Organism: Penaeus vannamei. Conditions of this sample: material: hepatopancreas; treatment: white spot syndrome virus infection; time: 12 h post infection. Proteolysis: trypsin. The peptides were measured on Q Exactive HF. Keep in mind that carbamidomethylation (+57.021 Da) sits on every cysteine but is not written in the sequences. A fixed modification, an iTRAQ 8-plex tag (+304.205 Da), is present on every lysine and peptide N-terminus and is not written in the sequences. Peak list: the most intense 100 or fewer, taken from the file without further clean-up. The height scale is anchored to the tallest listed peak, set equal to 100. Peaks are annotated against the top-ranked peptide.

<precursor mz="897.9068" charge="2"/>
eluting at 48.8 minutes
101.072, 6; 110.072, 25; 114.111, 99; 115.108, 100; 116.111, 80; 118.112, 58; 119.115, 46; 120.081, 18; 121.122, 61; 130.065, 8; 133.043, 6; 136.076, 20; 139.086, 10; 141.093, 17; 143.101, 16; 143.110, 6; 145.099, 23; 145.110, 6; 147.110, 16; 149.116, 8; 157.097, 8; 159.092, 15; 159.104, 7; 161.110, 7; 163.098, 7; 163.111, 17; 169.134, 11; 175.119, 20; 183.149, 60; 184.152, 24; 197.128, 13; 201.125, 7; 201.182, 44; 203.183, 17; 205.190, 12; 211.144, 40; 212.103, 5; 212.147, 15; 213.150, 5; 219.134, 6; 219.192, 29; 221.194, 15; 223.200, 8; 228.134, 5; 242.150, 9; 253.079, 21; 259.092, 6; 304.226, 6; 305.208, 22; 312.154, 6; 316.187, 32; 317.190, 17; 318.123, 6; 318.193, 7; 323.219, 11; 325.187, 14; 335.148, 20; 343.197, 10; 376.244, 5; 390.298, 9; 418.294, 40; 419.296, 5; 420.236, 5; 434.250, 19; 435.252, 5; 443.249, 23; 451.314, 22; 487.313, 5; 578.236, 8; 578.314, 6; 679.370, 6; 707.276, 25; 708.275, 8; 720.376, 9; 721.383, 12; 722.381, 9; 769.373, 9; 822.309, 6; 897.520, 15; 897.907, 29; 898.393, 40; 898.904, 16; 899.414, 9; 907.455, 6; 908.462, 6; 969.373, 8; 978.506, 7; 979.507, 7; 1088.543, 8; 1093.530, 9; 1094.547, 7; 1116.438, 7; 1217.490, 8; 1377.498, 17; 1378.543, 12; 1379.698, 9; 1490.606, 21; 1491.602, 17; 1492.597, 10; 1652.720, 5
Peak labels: [(175.119, "y1 +R"), (335.148, "y2 +C"), (578.236, "y4 +NE"), (707.276, "y5 +E"), (822.309, "y6 +D"), (969.373, "y7 +F"), (1116.438, "y8 +F"), (1217.490, "y9 +T"), (1377.498, "y10 +C"), (418.294, "b1 +L"), (679.370, "b3 +CT"), (1088.543, "b6 +FFD"), (318.123, "y2-NH3"), (390.298, "a1"), (897.907, "precursor^2+"), (133.043, "imm C(cam)"), (114.111, "tag reporter"), (115.108, "tag reporter"), (116.111, "tag reporter"), (118.112, "tag reporter"), (119.115, "tag reporter"), (121.122, "tag reporter"), (419.296, "b1 isotope"), (708.275, "y5 isotope")]
ID: LCTFFDENECR - firm
Monoisotopic mass: 1793.8020 Da; Share of listed intensity explained: 39%; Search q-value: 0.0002; Species: Penaeus vannamei; Observed mass: 1793.799 Da